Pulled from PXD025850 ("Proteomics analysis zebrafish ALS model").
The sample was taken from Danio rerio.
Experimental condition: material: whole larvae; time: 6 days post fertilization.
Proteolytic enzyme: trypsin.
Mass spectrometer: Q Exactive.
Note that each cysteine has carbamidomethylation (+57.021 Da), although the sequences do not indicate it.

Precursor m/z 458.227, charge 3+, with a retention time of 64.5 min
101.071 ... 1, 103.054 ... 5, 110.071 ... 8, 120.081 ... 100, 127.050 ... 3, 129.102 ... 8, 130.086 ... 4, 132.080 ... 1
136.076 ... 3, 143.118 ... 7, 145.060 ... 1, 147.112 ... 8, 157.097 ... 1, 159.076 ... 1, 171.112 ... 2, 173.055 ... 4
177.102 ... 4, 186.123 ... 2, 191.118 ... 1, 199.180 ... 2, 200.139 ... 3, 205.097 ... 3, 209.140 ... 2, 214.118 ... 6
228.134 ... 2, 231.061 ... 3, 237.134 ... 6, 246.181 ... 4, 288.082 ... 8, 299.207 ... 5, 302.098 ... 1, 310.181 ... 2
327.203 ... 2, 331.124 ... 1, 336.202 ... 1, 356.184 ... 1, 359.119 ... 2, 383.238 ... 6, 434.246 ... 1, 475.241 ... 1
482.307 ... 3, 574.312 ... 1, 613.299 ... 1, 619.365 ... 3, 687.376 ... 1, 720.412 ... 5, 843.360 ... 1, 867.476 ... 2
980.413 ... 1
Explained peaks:
- 147.112: y1
- 246.181: y2
- 383.238: y3
- 482.307: y4
- 619.365: y5
- 720.412: y6
- 867.476: y7
- 434.246: y7^2
- 613.299: y11^2
- 205.097: b2
- 129.102: y1-18
- 130.086: y1-17
- 177.102: a2
- 145.060: internal-GD-28
- 173.055: internal-GD
- 209.140: internal-HV-28
- 231.061: internal-DD
- 237.134: internal-HV
- 288.082: internal-GDD
- 302.098: internal-DDA
- 336.202: internal-VHV
- 359.119: internal-GDDA
- 475.241: internal-THVH
- 110.071: H immonium
- 120.081: F immonium
First choice: FGDDAFTHVHVK [near certain]
Mods: none
Theoretical neutral mass: 1371.6571 Da
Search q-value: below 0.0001
Species: Danio rerio
Order not fixed by the main ion series: D3-A5